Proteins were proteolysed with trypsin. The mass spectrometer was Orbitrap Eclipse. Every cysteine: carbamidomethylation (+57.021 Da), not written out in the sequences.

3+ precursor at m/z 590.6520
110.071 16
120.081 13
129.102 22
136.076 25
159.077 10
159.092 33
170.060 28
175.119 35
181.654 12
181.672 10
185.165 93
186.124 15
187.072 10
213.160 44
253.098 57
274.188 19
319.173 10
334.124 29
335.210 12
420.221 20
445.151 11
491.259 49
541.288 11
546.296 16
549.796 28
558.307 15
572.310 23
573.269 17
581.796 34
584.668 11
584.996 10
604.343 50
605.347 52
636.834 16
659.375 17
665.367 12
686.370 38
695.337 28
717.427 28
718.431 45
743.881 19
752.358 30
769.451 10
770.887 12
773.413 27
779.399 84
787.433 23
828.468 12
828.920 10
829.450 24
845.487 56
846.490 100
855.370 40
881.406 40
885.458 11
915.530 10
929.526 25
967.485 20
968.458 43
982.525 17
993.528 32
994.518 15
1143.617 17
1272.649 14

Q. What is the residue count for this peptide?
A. The peptide has 16 residues.

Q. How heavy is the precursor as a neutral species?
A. 1768.934 Da = 3 × (m/z − 1.00728).

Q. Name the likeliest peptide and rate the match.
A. LVADVEGGNKQLEELR
How sure: 99%
Could also be: none

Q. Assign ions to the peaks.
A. a2+ (185.17), y14++ (779.40), b2+ (213.16), y12++ (686.37), y1+ (175.12), y10++ (572.31), y6+ (787.43), y13++ (743.88), y10+ (1143.62), y5+ (659.38), y11++ (636.83), y11+ (1272.65), y14-NH3++ (770.89), y7+ (915.53)
Likely interfering peptide: WM(+15.99)QLLATSGR/2 at m/z 589.80, with y3+ (319.17), b2+ (334.12), y4+ (420.22), y5+ (491.26), y6+ (604.34), y7+ (717.43), y8+ (845.49)